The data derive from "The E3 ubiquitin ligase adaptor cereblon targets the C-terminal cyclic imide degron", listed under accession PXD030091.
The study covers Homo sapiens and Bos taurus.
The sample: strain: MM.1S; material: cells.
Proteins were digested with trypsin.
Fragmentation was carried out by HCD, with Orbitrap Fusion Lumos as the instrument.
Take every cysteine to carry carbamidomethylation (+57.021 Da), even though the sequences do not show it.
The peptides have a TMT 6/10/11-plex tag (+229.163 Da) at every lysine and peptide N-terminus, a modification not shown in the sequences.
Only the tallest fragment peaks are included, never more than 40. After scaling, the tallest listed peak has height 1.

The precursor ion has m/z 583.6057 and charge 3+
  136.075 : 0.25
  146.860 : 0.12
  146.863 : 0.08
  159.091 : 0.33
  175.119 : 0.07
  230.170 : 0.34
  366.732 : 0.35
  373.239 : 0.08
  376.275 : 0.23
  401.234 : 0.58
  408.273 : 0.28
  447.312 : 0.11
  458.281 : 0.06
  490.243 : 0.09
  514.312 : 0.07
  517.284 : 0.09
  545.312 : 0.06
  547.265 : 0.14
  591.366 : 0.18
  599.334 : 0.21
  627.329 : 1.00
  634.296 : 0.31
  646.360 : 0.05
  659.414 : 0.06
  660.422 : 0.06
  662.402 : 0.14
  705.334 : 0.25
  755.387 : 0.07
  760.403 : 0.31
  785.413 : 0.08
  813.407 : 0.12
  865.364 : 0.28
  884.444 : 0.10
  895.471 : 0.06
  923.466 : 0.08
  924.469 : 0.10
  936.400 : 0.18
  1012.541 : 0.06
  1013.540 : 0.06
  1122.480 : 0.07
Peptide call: GNPEWACASGPMSR
Reliability: 0.99
Monoisotopic mass: 1747.7973 Da
Precursor error: -1.2 ppm
Matched intensity: 59%
Cleavages seen: 9 of 13
From protein: Semaphorin-4A (SEMA4A, Q9H3S1)
Species: Homo sapiens
Neutral mass: 1747.795 Da
Order taken from the database: G1-N2, P3-E4, P11-S13
Peak labels:
  136.075 : 0.25 <n/a>
  146.860 : 0.12 <n/a>
  146.863 : 0.08 <n/a>
  159.091 : 0.33 <immonium W>
  175.119 : 0.07 <y1>
  230.170 : 0.34 <whole tag>
  366.732 : 0.35 <n/a>
  373.239 : 0.08 <a2>
  376.275 : 0.23 <n/a>
  401.234 : 0.58 <b2>
  408.273 : 0.28 <n/a>
  447.312 : 0.11 <n/a>
  458.281 : 0.06 <n/a>
  490.243 : 0.09 <y4>
  514.312 : 0.07 <n/a>
  517.284 : 0.09 <n/a>
  545.312 : 0.06 <n/a>
  547.265 : 0.14 <y5>
  591.366 : 0.18 <n/a>
  599.334 : 0.21 <a4>
  627.329 : 1.00 <b4>
  634.296 : 0.31 <y6>
  646.360 : 0.05 <n/a>
  659.414 : 0.06 <n/a>
  660.422 : 0.06 <n/a>
  662.402 : 0.14 <n/a>
  705.334 : 0.25 <y7>
  755.387 : 0.07 <n/a>
  760.403 : 0.31 <n/a>
  785.413 : 0.08 <a5>
  813.407 : 0.12 <b5>
  865.364 : 0.28 <y8>
  884.444 : 0.10 <b6>
  895.471 : 0.06 <n/a>
  923.466 : 0.08 <n/a>
  924.469 : 0.10 <n/a>
  936.400 : 0.18 <y9>
  1012.541 : 0.06 <n/a>
  1013.540 : 0.06 <n/a>
  1122.480 : 0.07 <y10>